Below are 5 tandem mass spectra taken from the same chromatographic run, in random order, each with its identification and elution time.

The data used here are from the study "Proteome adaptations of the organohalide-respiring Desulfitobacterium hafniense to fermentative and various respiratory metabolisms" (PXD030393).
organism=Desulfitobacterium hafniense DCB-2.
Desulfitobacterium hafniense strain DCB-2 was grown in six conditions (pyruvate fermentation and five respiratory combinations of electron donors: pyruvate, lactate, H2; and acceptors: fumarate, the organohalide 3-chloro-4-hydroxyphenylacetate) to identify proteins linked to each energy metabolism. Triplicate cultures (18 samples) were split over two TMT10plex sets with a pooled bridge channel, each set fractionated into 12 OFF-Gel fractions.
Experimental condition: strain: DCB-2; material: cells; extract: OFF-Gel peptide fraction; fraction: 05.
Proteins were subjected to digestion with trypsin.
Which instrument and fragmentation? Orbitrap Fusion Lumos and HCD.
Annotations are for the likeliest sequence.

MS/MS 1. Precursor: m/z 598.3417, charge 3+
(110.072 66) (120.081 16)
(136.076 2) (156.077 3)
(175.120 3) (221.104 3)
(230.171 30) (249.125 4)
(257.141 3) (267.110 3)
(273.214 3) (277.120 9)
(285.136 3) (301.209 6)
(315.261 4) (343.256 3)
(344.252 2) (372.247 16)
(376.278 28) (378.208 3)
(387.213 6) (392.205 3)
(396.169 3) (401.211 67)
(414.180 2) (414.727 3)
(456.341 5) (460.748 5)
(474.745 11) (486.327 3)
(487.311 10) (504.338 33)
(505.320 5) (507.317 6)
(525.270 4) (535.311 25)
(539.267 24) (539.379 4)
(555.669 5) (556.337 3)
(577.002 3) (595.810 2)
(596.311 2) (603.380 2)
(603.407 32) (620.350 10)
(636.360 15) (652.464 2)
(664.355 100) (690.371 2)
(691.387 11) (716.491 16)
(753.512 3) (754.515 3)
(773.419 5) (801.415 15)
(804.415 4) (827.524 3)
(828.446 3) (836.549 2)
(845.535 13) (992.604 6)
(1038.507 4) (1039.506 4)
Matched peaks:
  110.07 imm. H
  120.08 imm. F
  136.08 imm. Y
  230.17 tag ion
  249.13 int(FE-CO)
  257.14 int(HF-CO)
  267.11 int(EH)
  273.21 a1
  277.12 int(FE)
  285.14 int(HF)
  301.21 b1
  344.25 a2
  372.25 b2
  376.28 y1
  392.21 b5-H2O 2+
  396.17 int(EHF-H2O)
  401.21 b5 2+
  414.18 int(EHF)
  474.75 b6 2+
  486.33 y2-H2O
  487.31 y2-NH3
  504.34 y2
  507.32 a3
  535.31 b3
  539.27 b7 2+
  595.81 b8 2+
  596.31 b8 2+ iso1
  603.41 y3
  636.36 a4
  664.36 b4
  716.49 y4
  773.42 a5
  801.42 b5
  827.52 y5-H2O
  845.54 y5
  992.60 y6
Likeliest peptide: [+229.1629]-AAYEHFEIVQK[+229.1629] (confidence 99%)
Retention time: 80.1 min

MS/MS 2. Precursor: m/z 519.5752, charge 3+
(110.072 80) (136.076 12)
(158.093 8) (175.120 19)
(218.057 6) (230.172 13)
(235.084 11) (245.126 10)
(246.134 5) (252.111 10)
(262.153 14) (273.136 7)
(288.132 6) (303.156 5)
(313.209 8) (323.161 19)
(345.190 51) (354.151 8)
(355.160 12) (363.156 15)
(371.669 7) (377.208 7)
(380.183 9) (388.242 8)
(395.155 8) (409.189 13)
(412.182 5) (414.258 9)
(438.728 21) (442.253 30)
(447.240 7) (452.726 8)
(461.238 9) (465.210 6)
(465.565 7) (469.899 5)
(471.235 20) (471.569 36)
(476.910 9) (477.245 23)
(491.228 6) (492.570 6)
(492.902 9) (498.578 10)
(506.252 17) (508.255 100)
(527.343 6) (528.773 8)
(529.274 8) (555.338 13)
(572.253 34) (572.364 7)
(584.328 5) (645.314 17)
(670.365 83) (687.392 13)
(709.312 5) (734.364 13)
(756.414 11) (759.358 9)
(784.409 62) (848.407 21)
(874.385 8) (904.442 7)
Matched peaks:
  110.07 imm. H
  136.08 imm. Y
  158.09 y1-NH3
  175.12 y1
  230.17 tag ion
  245.13 y2-NH3
  262.15 y2
  323.16 y5-CH4SO 2+
  345.19 y3-CH4SO
  355.16 y5 2+
  377.21 b1
  380.18 y6-CH4SO 2+
  409.19 y3
  412.18 y6 2+
  442.25 b2-CH4SO
  506.25 b2
  508.26 y4-CH4SO
  555.34 b3-CH4SO
  572.25 y4
  645.31 y5-CH4SO
  670.37 b4-CH4SO
  709.31 y5
  734.36 b4
  759.36 y6-CH4SO
  784.41 b5-CH4SO
  848.41 b5
  874.39 y7-CH4SO
Likeliest peptide: [+229.1629]-M[+15.9949]ELDNHYM[+15.9949]SR (confidence 99%)
Retention time: 49.2 min

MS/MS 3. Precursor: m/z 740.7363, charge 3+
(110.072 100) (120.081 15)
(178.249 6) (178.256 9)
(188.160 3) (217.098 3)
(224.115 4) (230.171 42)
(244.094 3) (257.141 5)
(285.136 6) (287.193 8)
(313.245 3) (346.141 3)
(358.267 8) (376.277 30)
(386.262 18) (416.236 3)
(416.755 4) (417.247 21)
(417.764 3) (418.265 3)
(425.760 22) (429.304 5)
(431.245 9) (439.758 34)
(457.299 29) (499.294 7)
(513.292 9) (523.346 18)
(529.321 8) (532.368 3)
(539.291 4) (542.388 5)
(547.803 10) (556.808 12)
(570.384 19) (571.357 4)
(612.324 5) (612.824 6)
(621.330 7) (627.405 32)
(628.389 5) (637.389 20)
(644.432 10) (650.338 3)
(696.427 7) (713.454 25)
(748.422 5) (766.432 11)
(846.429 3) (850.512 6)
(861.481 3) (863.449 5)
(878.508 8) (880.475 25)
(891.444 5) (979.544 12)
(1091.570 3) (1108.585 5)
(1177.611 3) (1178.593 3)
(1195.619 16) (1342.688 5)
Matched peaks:
  110.07 imm. H
  120.08 imm. F
  230.17 tag ion
  244.09 int(NE)
  257.14 int(HF-CO)
  285.14 int(HF)
  287.19 b1
  358.27 a2
  376.28 y1
  386.26 b2
  429.30 a3
  431.25 b7-NH3 2+
  439.76 b7 2+
  457.30 b3
  513.29 b8 2+
  523.35 y2
  542.39 a4
  547.80 b9-H2O 2+
  556.81 b9 2+
  570.38 b4
  612.32 b10-H2O 2+
  612.82 b10-H2O 2+ iso1
  621.33 b10 2+
  627.41 b5
  637.39 y3
  748.42 y4-H2O
  766.43 y4
  850.51 a7
  861.48 b7-NH3
  863.45 y5-NH3
  878.51 b7
  880.48 y5
  979.54 y6
  1091.57 y7-NH3
  1108.59 y7
  1177.61 y8-H2O
  1178.59 y8-NH3
  1195.62 y8
  1342.69 y9
Likeliest peptide: [+229.1629]-GVALGNHFSEVNENFK[+229.1629] (confidence 99%)
Retention time: 83.2 min

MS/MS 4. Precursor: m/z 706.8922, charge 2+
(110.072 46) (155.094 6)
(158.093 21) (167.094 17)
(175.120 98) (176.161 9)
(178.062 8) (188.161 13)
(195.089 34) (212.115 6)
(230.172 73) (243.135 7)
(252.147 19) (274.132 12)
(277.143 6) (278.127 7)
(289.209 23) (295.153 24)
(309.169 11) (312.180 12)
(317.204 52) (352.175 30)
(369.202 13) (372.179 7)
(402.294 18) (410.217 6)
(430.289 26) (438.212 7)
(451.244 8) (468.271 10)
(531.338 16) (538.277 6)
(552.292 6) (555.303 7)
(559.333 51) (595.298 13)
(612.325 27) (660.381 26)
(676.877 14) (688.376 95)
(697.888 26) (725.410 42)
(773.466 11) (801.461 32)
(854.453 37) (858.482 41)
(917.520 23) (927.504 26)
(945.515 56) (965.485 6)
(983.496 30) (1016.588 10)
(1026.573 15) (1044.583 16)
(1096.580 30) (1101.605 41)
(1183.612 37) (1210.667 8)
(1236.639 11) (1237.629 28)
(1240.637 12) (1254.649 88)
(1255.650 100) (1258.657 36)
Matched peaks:
  110.07 imm. H
  158.09 y1-NH3
  167.09 int(GH-CO)
  175.12 y1
  195.09 int(GH)
  230.17 tag ion
  243.14 int(LE)
  289.21 a1
  295.15 y2-NH3
  312.18 y2
  317.20 b1
  352.18 y3-NH3
  369.20 y3
  372.18 int(LEE)
  402.29 a2
  430.29 b2
  451.24 y4-NH3
  468.27 y4
  531.34 a3
  538.28 y5-NH3
  555.30 y5
  559.33 b3
  595.30 y6-NH3
  612.33 y6
  660.38 a4
  688.38 b4
  697.89 precursor-H2O 2+
  725.41 y7
  773.47 a5
  801.46 b5
  854.45 y8
  858.48 b6
  917.52 a7
  927.50 b7-H2O
  945.52 b7
  965.49 y9-H2O
  983.50 y9
  1016.59 a8
  1026.57 b8-H2O
  1044.58 b8
  1096.58 y10
  1101.61 b9
Likeliest peptide: [+229.1629]-SLEEIGSVGHR (confidence 99%)
Retention time: 67.7 min

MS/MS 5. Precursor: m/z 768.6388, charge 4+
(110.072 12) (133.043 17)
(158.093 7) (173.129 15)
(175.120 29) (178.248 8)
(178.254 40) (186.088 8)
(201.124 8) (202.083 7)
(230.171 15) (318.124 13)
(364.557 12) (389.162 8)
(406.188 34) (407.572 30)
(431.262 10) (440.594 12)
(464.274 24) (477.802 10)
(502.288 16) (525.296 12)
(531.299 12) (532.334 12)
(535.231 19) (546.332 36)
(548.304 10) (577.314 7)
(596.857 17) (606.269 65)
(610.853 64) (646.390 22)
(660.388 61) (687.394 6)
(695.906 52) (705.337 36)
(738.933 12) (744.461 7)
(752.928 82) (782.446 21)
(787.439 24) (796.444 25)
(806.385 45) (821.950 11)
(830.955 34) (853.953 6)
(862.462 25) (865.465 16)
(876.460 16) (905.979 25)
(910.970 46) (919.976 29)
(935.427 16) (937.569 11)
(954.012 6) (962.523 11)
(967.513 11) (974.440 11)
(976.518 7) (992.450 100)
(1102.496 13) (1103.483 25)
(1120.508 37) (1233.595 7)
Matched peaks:
  110.07 imm. H
  133.04 imm. C(cam)
  158.09 y1-NH3
  173.13 int(SI-CO)
  175.12 y1
  186.09 int(AN)
  201.12 int(SI)
  202.08 int(NS)
  230.17 tag ion
  318.12 y2-NH3
  364.56 b8 3+
  389.16 y3-NH3
  406.19 y3
  407.57 b9 3+
  440.59 b10 3+
  464.27 b11 3+
  477.80 b7 2+
  502.29 b12 3+
  531.30 b13 3+
  535.23 y4
  546.33 b8 2+
  606.27 y5
  610.85 b9 2+
  660.39 b10 2+
  687.39 b11-NH3 2+
  695.91 b11 2+
  705.34 y6
  744.46 b5
  752.93 b12 2+
  787.44 b13-H2O 2+
  796.44 b13 2+
  806.39 y7
  876.46 b14 2+
  910.97 b15-H2O 2+
  919.98 b15 2+
  935.43 y8
  937.57 b7-NH3
  967.51 b16-H2O 2+
  974.44 y9-H2O
  976.52 b16 2+
  992.45 y9
  1102.50 y10-H2O
  1103.48 y10-NH3
  1120.51 y10
  1233.60 y11
Likeliest peptide: [+229.1629]-SASIRPLHEVANSC[+57.0215]SLQGETVAEAC[+57.0215]R (confidence 99%)
Retention time: 71.5 min